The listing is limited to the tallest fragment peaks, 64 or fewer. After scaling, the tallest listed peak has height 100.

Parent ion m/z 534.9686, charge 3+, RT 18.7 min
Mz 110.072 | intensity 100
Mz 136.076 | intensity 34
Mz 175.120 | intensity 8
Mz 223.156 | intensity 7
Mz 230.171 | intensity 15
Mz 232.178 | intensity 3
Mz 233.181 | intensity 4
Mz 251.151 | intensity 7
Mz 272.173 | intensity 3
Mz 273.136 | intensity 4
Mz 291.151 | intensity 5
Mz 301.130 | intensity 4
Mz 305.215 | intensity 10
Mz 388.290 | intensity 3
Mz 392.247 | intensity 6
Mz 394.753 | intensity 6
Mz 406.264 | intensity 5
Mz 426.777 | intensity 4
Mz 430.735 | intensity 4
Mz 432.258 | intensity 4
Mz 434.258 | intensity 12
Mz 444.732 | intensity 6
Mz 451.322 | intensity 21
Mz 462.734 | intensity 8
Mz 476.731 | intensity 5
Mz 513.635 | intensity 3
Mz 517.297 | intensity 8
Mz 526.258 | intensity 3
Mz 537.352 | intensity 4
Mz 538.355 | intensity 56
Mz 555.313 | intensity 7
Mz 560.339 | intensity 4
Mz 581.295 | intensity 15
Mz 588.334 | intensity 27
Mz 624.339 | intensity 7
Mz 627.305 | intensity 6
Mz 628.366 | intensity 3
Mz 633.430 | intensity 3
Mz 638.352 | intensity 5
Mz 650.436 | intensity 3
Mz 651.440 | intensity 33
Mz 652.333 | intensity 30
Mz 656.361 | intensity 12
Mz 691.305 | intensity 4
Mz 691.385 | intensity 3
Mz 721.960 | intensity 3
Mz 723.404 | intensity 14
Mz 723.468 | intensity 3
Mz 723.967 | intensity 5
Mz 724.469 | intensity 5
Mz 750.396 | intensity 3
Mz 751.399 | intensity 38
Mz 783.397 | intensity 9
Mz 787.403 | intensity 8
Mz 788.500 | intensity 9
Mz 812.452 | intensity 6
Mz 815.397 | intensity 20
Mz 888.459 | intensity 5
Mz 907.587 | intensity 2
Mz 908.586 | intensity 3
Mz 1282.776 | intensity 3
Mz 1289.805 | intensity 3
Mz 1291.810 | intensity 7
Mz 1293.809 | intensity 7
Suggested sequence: [TMTpro]-EM[Oxidation]AYHLSK[TMTpro]
Probability correct: 99%
Lower-ranked matches: none
PTMs: a TMTpro tag on the N-terminus, oxidation on M2 and a TMTpro tag on K8
Monoisotopic mass: 1601.8733 Da
Error: +6.7 ppm
Protein match: 11-beta-hydroxysteroid dehydrogenase 1 (Hsd11b1, P50172)
Species: Mus musculus
Observed mass: 1601.884 Da
Residues the ladder does not order: none
Assignments:
Mz 110.072 | intensity 100 | ann imm. H
Mz 136.076 | intensity 34 | ann imm. Y
Mz 175.120 | intensity 8 | ann n/a
Mz 223.156 | intensity 7 | ann int(HL-CO)
Mz 230.171 | intensity 15 | ann n/a
Mz 232.178 | intensity 3 | ann n/a
Mz 233.181 | intensity 4 | ann n/a
Mz 251.151 | intensity 7 | ann int(HL)
Mz 272.173 | intensity 3 | ann n/a
Mz 273.136 | intensity 4 | ann int(YH-CO)
Mz 291.151 | intensity 5 | ann n/a
Mz 301.130 | intensity 4 | ann int(YH)
Mz 305.215 | intensity 10 | ann cleaved tag
Mz 388.290 | intensity 3 | ann n/a
Mz 392.247 | intensity 6 | ann n/a
Mz 394.753 | intensity 6 | ann y4(2+)
Mz 406.264 | intensity 5 | ann a1
Mz 426.777 | intensity 4 | ann n/a
Mz 430.735 | intensity 4 | ann n/a
Mz 432.258 | intensity 4 | ann n/a
Mz 434.258 | intensity 12 | ann b1
Mz 444.732 | intensity 6 | ann n/a
Mz 451.322 | intensity 21 | ann y1
Mz 462.734 | intensity 8 | ann n/a
Mz 476.731 | intensity 5 | ann b5(2+)
Mz 513.635 | intensity 3 | ann precursor-CH4SO(3+)
Mz 517.297 | intensity 8 | ann b2-CH4SO
Mz 526.258 | intensity 3 | ann n/a
Mz 537.352 | intensity 4 | ann n/a
Mz 538.355 | intensity 56 | ann y2
Mz 555.313 | intensity 7 | ann n/a
Mz 560.339 | intensity 4 | ann n/a
Mz 581.295 | intensity 15 | ann b2
Mz 588.334 | intensity 27 | ann b3-CH4SO
Mz 624.339 | intensity 7 | ann a3
Mz 627.305 | intensity 6 | ann n/a
Mz 628.366 | intensity 3 | ann n/a
Mz 633.430 | intensity 3 | ann y3-H2O
Mz 638.352 | intensity 5 | ann n/a
Mz 650.436 | intensity 3 | ann n/a
Mz 651.440 | intensity 33 | ann y3
Mz 652.333 | intensity 30 | ann b3
Mz 656.361 | intensity 12 | ann n/a
Mz 691.305 | intensity 4 | ann n/a
Mz 691.385 | intensity 3 | ann n/a
Mz 721.960 | intensity 3 | ann n/a
Mz 723.404 | intensity 14 | ann n/a
Mz 723.468 | intensity 3 | ann n/a
Mz 723.967 | intensity 5 | ann n/a
Mz 724.469 | intensity 5 | ann n/a
Mz 750.396 | intensity 3 | ann n/a
Mz 751.399 | intensity 38 | ann b4-CH4SO
Mz 783.397 | intensity 9 | ann n/a
Mz 787.403 | intensity 8 | ann a4
Mz 788.500 | intensity 9 | ann y4
Mz 812.452 | intensity 6 | ann n/a
Mz 815.397 | intensity 20 | ann b4
Mz 888.459 | intensity 5 | ann b5-CH4SO
Mz 907.587 | intensity 2 | ann n/a
Mz 908.586 | intensity 3 | ann n/a
Mz 1282.776 | intensity 3 | ann n/a
Mz 1289.805 | intensity 3 | ann n/a
Mz 1291.810 | intensity 7 | ann n/a
Mz 1293.809 | intensity 7 | ann n/a

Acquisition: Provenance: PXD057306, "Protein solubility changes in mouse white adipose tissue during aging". The material is from Mus musculus. The study examines how protein solubility (the insoluble proteome) changes in mouse white adipose tissue with aging. Soluble and insoluble tissue fractions were labeled with 18-plex TMT, pooled into one mix, and analyzed as a series of basic pH reverse phase fractions. Conditions of this sample: run type: fraction series; material: white adipose tissue; fraction: basic pH reverse phase fraction 34. The proteins underwent trypsin digestion. Run on Q Exactive HF, fragmented with HCD.